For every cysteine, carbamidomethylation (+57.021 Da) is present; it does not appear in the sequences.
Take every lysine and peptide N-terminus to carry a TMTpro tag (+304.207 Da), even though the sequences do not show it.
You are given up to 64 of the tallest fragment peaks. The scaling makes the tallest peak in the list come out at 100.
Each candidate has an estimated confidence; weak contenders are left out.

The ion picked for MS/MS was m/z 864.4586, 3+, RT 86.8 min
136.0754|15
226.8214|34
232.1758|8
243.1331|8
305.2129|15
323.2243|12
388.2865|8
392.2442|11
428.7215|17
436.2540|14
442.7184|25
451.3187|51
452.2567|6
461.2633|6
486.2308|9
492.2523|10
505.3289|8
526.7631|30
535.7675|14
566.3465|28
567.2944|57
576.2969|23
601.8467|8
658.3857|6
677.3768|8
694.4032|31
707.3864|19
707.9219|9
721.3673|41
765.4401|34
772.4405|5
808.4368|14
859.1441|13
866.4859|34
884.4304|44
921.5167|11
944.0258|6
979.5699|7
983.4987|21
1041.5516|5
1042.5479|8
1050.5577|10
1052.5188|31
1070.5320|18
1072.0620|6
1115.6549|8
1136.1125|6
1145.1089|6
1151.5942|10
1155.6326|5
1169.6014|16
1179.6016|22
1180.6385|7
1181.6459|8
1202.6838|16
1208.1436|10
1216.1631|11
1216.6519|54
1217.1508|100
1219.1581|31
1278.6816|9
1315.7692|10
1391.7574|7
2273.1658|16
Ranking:
* MMPGYVSVLESNLTAQDK (firm)
PTMs: only the fixed ones
Chemical formula: C101[13C]14H189N23[15N]4O35S2
Precursor error: -3.6 ppm
Bonds covered: 14 of 17
Neutral mass: 2590.354 Da
Residues the ladder does not order: P3-G4, L9-E10, S11-N12
Peak labels: 136.0754 Y immonium, 243.1331 int(LE), 305.2129 tag ion, 436.2540 b(1), 451.3187 y(1), 566.3465 y(2), 567.2944 b(2), 677.3768 y(3)-NH3, 694.4032 y(3), 721.3673 b(4), 765.4401 y(4), 866.4859 y(5), 884.4304 b(5), 979.5699 y(6), 983.4987 b(6), 1052.5188 b(7)-H2O, 1070.5320 b(7), 1151.5942 b(8)-H2O, 1169.6014 b(8), 1180.6385 y(8), 1181.6459 y(8) 13C

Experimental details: The enzyme used for digestion was trypsin. These spectra were measured on Orbitrap Fusion Lumos.